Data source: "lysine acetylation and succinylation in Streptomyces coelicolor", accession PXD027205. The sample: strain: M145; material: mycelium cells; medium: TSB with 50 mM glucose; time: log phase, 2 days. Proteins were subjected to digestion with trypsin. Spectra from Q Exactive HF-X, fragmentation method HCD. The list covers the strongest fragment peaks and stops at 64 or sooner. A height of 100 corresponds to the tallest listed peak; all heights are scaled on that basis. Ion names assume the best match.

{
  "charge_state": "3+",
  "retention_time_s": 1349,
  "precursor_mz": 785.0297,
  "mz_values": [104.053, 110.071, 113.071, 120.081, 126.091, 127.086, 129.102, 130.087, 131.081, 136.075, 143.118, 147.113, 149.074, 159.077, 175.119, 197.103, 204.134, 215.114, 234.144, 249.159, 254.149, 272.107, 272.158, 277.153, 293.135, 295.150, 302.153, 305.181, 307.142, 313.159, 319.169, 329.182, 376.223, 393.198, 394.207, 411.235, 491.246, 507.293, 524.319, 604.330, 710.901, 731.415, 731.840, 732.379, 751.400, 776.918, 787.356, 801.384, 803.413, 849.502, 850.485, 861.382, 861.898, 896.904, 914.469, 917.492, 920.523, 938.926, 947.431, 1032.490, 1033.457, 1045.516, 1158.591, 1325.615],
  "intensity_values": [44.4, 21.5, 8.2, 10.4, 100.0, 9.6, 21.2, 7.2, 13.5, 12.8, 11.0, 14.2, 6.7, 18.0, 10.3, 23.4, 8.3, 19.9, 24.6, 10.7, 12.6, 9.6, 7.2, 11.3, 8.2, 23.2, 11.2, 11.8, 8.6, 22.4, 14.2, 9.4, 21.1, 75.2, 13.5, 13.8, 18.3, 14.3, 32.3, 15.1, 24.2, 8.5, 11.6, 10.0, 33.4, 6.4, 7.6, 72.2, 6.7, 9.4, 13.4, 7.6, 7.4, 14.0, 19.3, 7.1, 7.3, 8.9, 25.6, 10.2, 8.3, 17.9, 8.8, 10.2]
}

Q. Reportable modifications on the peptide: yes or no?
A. Yes, namely acetylation on K4 and carbamidomethylation on C11.

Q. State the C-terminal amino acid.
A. Lysine (K).

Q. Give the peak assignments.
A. y1 (147.11), y2 (234.14), y3 (305.18), y4 (376.22), y5 (491.25), y6 (604.33), y7 (751.40), y12 (1325.62), y13^2 (731.84), y15^2 (861.38), y16^2 (896.90), y17^2 (947.43), y18^2 (1032.49), b2 (159.08), y1-H2O (129.10), y1-NH3 (130.09), y14-NH3^2 (787.36), y17-NH3^2 (938.93), b3-H2O (272.11), a2 (131.08), imm. M (104.05), imm. H (110.07), imm. F (120.08), imm. K(ac)-NH3 (126.09), imm. K(ac) (143.12)

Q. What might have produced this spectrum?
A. ASMK[Acetyl]TAMQHSC[Carbamidomethyl]NNVFLDAASK [99%]

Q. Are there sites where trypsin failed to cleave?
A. Missed sites: 0.

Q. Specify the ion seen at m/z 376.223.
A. m/z 376.223 is y4: the last 4 residues (AASK), charge 1+.

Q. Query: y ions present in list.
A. y1, y2, y3, y4, y5, y6, y7, y12, y13, y15, y16, y17 and y18.

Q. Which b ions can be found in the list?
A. b2.